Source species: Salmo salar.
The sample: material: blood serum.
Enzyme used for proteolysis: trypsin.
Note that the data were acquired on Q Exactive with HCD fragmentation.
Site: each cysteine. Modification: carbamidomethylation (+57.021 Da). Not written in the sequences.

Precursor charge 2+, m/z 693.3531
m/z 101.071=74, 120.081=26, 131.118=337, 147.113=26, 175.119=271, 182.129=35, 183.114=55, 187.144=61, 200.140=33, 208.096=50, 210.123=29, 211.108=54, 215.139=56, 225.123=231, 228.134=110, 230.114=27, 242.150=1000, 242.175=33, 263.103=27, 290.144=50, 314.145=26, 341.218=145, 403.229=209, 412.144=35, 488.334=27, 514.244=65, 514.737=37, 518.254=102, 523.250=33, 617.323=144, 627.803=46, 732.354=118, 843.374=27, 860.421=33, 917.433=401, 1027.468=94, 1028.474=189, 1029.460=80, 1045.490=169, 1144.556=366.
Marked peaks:
101.071: imm. Q
175.119: y1
200.140: internal-QV-CO
225.123: b2-NH3
228.134: internal-QV
242.150: b2
290.144: y2
314.145: internal-QGQ
341.218: b3
403.229: y3
514.244: y9-H2O++
514.737: y9-NH3++
518.254: y4
523.250: y9++
617.323: y5
627.803: y11-H2O++
732.354: y6
843.374: y7-NH3
860.421: y7
917.433: y8
1027.468: y9-H2O
1028.474: y9-NH3
1045.490: y9
1144.556: y10
Best candidate: IQVQGQDVDLDR - 99%
Modifications: none
Monoisotopic mass: 1384.6947 Da
Share of listed intensity explained: 81%
Backbone bonds with an ion: 10 of 11
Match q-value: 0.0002
From protein: Sex hormone-binding globulin (shbg, A0A1S3N6W1)
Position in protein: 369-380
Species: Salmo salar
Stretches of unproven order: I1-Q2